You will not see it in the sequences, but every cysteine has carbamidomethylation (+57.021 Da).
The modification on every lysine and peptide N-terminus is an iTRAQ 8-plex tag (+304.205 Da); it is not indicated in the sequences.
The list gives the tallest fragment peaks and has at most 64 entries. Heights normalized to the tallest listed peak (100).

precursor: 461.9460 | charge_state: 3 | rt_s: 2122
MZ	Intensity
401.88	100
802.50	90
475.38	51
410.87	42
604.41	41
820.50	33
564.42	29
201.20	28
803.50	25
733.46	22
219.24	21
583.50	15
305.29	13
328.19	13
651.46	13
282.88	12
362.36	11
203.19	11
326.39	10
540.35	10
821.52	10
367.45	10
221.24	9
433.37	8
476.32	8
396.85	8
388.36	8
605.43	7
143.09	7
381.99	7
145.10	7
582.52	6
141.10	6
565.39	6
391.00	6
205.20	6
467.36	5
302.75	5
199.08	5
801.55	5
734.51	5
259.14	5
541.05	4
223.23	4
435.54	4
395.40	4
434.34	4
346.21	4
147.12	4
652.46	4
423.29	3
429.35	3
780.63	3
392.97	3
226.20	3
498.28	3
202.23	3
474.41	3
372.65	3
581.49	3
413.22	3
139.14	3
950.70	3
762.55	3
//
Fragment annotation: 226.20 is y1++, 282.88 is y2++, 326.39 is y3++, 362.36 is b1, 367.45 is b4++, 391.00 is y4++, 401.88 is b5-H2O++, 410.87 is b5++, 433.37 is y1-H2O, 467.36 is b6++, 475.38 is b2, 476.32 is b2 M+1, 564.42 is y2, 565.39 is y2 M+1, 604.41 is b3, 605.43 is b3 M+1, 651.46 is y3, 652.46 is y3 M+1, 733.46 is b4, 734.51 is b4 M+1, 762.55 is y4-H2O, 780.63 is y4, 802.50 is b5-H2O, 803.50 is b5-H2O M+1, 820.50 is b5, 821.52 is b5 M+1
Best hit: GIEESLK
Chance of being right: 0.99
Lower-ranked matches: none close
Molecular formula: C47[13C]14H106N14[15N]2O19
Precursor error: -5.0 ppm
Protein: Hydroxyacyl-coenzyme A dehydrogenase, mitochondrial (Hadh, Q9WVK7)
Order taken from the database: none

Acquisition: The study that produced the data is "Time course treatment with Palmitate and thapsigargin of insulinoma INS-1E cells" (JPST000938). This sample is of Rattus rattus origin. Experimental condition: material: INS-1E insulinoma cells; strain: INS-1E. Digested with trypsin. Recorded with CID fragmentation (instrument: LTQ Orbitrap Velos). Expect fragment mass errors of up to 0.5 m/z.